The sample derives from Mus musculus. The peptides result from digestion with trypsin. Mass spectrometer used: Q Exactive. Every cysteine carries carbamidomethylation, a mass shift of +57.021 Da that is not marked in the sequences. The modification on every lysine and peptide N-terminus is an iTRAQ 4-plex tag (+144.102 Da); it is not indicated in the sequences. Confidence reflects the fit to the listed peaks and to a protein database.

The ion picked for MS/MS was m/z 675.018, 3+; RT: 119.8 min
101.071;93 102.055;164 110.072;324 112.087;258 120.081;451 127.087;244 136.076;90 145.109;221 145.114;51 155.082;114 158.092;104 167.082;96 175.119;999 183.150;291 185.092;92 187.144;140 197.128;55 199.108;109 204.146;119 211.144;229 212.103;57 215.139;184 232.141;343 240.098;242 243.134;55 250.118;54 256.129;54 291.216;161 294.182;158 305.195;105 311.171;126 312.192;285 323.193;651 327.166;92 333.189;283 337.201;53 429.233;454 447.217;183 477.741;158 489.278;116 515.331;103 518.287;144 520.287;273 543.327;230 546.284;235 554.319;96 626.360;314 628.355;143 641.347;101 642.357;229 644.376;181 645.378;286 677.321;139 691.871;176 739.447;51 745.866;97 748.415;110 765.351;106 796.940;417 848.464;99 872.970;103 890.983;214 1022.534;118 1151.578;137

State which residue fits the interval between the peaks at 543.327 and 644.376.
The gap amounts to 101.049; the matching residue is threonine (T) at residue mass 101.048.

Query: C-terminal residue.
Arginine, symbol R.

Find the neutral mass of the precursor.
2022.032 Da, found by subtracting 1.00728 from the m/z and multiplying the difference by 3.

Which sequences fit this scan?
STPLTLEIS[+79.9663]PDNSLRR, probability 0.99

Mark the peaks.
  175.119 y1
  645.378 y5
  323.193 y5^2
  429.233 y7^2
  232.141 b1
  333.189 b2
  543.327 b4
  644.376 b5
  158.092 y1-17
  628.355 y5-17
  520.287 y9-98^2
  641.347 y11-98^2
  691.871 y12-98^2
  748.415 y13-98^2
  796.940 y14-98^2
  626.360 b5-18
  739.447 b6-18
  204.146 a1
  305.195 a2
  515.331 a4
  642.357 prec-98^3
  183.150 int PL-28
  187.144 int LT-28
  197.128 int LT-18
  199.108 int TP
  211.144 int PL
  215.139 int LT
  243.134 int LE
  294.182 int TPL-18
  312.192 int TPL
  554.319 int PLTLE
  102.055 Imm-E
  112.087 Imm-R-17
  145.109 tag ion

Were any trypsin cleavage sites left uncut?
Total missed: 1 (after R15).

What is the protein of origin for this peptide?
E3 ubiquitin-protein ligase PDZRN3 (Pdzrn3, Q69ZS0), residues 767 to 782.

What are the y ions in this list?
y1, y5 and y7.